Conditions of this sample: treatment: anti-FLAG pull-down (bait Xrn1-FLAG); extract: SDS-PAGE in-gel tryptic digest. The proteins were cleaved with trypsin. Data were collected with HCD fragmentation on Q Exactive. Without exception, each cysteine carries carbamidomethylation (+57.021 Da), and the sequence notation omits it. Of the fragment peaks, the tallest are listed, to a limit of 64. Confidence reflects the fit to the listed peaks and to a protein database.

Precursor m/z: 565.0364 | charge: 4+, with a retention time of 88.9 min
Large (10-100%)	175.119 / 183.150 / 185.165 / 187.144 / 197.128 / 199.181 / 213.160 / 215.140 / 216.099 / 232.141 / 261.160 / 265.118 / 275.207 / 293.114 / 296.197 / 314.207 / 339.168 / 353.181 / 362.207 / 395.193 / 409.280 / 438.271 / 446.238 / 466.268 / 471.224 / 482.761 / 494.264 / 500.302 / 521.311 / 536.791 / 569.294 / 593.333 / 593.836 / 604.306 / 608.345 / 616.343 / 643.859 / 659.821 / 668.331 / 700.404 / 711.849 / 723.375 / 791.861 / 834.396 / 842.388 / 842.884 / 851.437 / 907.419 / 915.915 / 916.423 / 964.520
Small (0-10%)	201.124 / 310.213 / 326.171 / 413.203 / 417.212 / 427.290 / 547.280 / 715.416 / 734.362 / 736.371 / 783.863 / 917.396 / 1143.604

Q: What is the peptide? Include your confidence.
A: VITLFTCSQNELQDSM(ox)VKK
Reliability: near certain

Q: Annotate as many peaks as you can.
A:
185.165,a2
187.144,int IT-CO
197.128,int IT-H2O
213.160,b2
215.140,int IT
216.099,int SQ
261.160,y4++
275.207,y2
296.197,b3-H2O
314.207,b3
353.181,y6-H2O++
362.207,int TLF
409.280,b4-H2O
417.212,y7-H2O++
427.290,b4
482.761,y8++
521.311,y4
547.280,y9++
604.306,y10++
608.345,y5
659.821,y11-NH3++
668.331,y11++
711.849,y12++
723.375,y6
791.861,y13++
834.396,y7-NH3
842.388,y14++
842.884,y14++ isotope
851.437,y7
907.419,y15-NH3++
915.915,y15++
916.423,y15++ isotope
964.520,y8
1143.604,y10-CH4SO

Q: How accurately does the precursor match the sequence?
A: The calculated m/z equals 565.0355; accordingly, the error equals +1.5 ppm.

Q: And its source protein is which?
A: Enhancer of mRNA-decapping protein 3 (EDC3, P39998), residues 370 to 388.